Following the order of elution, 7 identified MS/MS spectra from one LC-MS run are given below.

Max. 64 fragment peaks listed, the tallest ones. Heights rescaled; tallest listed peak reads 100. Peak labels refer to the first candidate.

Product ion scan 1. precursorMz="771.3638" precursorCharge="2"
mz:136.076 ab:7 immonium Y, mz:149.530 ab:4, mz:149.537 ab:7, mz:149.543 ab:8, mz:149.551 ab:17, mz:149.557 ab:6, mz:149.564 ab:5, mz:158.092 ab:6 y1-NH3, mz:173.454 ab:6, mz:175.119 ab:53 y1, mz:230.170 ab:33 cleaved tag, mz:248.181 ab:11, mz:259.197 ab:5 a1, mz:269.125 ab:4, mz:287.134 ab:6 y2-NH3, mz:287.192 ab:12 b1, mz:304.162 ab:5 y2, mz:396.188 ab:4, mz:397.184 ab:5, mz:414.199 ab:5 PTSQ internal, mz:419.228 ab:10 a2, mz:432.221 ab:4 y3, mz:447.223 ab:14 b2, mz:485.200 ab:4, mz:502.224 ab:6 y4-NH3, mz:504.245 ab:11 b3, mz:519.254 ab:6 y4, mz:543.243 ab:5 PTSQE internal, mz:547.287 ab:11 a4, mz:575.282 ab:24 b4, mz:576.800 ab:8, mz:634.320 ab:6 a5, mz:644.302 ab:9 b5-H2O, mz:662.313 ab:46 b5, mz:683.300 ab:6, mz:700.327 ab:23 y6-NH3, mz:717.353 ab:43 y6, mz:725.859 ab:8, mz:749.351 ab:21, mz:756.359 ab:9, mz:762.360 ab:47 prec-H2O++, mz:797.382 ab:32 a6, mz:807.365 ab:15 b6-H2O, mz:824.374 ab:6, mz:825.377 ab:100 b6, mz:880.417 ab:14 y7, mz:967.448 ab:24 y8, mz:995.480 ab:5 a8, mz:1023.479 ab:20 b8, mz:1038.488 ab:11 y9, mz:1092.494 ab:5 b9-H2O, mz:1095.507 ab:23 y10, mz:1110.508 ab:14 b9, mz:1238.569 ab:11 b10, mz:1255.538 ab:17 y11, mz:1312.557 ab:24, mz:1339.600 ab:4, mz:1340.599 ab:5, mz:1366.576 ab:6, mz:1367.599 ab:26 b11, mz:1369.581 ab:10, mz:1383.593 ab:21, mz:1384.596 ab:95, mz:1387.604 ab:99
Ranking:
  [TMT6plex]-GC[Carbamidomethyl]GASYPTSQER [very strong, 99%]

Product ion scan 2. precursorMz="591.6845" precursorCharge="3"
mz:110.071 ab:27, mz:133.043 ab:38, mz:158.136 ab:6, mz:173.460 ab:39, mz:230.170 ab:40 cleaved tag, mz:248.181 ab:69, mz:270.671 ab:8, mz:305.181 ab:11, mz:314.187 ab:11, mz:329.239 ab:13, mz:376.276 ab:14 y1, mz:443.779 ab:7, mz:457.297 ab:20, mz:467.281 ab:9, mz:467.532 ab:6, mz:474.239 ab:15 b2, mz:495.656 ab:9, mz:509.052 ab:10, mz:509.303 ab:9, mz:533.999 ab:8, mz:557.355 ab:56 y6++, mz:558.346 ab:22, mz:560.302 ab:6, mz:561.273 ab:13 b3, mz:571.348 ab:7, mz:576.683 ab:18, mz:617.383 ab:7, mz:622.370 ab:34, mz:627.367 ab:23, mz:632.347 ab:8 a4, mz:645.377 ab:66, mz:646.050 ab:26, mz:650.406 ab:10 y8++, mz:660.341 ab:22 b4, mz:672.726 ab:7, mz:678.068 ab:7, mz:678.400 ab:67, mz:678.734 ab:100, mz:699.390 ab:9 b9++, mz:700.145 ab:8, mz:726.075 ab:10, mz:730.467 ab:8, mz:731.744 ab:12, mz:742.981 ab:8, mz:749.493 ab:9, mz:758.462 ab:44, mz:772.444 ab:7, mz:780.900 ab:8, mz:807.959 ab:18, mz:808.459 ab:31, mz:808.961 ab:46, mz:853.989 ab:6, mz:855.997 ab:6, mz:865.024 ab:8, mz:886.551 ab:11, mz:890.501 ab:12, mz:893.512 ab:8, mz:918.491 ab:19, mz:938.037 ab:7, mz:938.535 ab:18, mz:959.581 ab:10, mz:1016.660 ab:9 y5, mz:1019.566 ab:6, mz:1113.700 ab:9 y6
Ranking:
  [TMT6plex]-EDSVPPGK[TMT6plex]EK[TMT6plex] [strong, 90%]

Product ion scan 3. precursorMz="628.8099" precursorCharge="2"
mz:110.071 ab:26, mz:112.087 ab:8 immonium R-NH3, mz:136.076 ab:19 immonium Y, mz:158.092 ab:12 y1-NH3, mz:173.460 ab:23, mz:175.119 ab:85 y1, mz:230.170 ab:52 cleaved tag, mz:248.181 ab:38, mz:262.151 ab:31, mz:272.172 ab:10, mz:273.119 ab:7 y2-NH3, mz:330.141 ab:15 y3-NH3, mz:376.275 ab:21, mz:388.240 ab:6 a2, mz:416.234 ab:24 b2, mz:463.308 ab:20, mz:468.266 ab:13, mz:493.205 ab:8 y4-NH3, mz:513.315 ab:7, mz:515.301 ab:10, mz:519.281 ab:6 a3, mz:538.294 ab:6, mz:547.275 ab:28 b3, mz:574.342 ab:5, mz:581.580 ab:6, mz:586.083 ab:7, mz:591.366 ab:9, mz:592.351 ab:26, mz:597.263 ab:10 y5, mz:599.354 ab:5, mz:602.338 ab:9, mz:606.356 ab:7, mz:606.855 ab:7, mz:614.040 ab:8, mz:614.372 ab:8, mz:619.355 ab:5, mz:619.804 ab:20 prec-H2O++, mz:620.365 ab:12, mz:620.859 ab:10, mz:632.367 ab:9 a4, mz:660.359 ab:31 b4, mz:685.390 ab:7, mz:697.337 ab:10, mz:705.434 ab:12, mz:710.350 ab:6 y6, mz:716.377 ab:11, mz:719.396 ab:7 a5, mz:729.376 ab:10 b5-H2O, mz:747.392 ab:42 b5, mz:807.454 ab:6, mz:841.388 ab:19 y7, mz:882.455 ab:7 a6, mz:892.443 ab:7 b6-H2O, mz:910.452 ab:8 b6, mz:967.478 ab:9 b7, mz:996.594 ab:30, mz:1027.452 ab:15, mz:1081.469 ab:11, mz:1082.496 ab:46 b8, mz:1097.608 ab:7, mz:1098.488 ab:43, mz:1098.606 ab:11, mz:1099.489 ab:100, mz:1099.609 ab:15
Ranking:
  [TMT6plex]-GEMLSYGDR [very strong, 99%]

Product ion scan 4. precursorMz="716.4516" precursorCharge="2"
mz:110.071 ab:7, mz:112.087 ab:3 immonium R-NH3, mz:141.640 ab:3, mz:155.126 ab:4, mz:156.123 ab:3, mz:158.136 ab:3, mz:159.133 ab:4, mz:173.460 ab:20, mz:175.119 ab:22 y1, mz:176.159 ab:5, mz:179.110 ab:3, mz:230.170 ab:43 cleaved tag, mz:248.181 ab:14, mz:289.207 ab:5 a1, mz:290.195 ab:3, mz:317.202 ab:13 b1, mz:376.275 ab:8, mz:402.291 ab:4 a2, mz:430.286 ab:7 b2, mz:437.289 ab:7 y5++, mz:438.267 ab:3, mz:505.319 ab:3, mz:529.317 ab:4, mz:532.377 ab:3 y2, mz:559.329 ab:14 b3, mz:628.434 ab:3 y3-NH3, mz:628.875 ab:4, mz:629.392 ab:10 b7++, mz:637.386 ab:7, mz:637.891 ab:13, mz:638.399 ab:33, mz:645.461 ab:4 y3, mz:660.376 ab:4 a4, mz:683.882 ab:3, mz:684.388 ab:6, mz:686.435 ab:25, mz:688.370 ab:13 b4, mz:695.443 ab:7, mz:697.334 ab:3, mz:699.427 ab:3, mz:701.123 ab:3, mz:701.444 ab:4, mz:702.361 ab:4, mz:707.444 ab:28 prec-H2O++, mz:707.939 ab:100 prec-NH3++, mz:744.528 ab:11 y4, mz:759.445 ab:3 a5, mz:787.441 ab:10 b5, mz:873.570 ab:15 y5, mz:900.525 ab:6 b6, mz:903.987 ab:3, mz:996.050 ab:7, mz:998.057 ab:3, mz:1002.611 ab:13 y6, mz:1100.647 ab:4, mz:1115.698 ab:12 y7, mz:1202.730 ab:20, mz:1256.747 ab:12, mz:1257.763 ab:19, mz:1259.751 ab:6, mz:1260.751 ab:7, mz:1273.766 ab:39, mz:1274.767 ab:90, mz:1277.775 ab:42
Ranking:
  [TMT6plex]-SIEEVIK[TMT6plex]R [very strong, 99%]

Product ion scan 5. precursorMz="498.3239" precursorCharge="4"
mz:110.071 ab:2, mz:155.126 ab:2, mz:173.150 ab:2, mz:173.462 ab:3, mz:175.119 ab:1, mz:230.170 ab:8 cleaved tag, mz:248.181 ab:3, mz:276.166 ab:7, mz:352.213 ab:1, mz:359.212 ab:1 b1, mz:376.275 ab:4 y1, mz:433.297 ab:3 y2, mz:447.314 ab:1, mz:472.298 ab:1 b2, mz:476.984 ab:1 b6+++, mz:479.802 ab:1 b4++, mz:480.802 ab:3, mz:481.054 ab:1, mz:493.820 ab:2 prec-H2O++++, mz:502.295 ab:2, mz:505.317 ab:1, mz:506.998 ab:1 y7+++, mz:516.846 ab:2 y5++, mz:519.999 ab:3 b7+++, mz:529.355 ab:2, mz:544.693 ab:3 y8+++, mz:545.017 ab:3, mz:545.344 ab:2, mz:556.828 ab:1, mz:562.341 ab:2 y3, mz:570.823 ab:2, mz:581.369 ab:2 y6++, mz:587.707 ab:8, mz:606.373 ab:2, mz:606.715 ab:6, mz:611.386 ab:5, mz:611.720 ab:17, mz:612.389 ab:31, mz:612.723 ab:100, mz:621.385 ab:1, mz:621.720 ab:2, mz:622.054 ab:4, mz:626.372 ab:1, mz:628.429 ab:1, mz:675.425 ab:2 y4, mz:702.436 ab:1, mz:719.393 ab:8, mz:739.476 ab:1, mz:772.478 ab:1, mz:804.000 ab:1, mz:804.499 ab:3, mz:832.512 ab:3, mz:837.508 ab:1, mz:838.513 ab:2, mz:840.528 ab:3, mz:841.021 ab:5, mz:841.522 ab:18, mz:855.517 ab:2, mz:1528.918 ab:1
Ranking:
  [TMT6plex]-EIK[TMT6plex]EK[TMT6plex]LEGK[TMT6plex] [strong, 90%]

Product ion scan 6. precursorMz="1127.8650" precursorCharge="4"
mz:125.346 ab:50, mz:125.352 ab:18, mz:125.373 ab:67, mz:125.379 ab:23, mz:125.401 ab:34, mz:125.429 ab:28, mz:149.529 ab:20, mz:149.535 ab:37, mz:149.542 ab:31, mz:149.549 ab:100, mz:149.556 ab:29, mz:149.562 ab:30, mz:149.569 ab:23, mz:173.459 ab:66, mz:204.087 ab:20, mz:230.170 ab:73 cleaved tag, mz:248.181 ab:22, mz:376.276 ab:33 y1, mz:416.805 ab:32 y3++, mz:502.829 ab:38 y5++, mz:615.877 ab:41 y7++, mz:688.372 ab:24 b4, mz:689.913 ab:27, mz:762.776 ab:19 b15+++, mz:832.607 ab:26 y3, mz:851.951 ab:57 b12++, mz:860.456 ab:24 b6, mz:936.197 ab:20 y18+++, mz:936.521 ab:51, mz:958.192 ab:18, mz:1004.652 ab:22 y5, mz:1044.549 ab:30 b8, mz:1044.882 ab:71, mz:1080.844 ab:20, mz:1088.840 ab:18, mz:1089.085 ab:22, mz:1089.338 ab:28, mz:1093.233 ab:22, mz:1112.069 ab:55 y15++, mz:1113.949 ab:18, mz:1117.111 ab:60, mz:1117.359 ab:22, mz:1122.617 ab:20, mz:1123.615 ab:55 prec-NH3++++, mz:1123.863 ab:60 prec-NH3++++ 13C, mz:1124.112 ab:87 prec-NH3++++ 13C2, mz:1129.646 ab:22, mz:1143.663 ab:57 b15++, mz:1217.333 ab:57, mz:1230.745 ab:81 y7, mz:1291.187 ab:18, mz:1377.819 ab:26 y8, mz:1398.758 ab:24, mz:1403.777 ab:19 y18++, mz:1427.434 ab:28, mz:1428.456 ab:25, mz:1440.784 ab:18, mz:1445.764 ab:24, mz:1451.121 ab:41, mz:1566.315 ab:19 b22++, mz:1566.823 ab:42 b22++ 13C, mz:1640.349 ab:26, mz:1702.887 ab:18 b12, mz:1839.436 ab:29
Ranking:
  [TMT6plex]-SLEEATPSK[TMT6plex]EGDILK[TMT6plex]PEEETMEFPEGDK[TMT6plex]VK[TMT6plex] [strong, 90%]

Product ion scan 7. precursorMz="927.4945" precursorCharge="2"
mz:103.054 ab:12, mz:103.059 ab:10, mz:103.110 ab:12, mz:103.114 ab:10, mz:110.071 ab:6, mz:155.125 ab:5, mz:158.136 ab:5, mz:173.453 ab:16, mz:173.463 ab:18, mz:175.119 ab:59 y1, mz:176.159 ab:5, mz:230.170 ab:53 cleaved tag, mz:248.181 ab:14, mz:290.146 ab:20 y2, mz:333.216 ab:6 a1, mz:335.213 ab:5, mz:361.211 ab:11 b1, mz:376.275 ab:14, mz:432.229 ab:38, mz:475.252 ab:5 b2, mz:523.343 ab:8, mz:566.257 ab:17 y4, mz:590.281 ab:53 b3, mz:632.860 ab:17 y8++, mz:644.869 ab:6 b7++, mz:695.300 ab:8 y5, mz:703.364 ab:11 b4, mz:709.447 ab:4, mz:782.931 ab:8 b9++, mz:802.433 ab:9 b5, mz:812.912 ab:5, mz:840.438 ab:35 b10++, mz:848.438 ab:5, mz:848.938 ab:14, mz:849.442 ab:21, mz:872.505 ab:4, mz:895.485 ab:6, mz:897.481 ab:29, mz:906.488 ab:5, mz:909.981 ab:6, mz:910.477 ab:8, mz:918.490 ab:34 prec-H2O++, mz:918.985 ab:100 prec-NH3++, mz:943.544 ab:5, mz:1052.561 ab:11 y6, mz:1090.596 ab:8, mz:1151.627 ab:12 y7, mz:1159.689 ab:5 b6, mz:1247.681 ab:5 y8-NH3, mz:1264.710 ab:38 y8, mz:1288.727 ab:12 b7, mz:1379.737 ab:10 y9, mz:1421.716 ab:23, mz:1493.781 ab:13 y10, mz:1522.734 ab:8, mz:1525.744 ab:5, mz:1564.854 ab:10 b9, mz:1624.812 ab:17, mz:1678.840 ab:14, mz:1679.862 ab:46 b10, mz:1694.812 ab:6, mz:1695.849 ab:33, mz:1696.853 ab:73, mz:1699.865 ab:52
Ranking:
  [TMT6plex]-MNDIVK[TMT6plex]EFEDR [very strong, 99%]

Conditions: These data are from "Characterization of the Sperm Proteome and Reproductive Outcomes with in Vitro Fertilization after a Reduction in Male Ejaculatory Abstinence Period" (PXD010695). Species of origin: Homo sapiens. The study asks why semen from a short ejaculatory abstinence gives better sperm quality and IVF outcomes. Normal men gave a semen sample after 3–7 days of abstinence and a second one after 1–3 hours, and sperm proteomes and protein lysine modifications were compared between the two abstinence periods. The sample: material: sperm from semen; clinical group: normal. Protease: trypsin. Acquisition details: instrument Orbitrap Fusion, fragmentation HCD.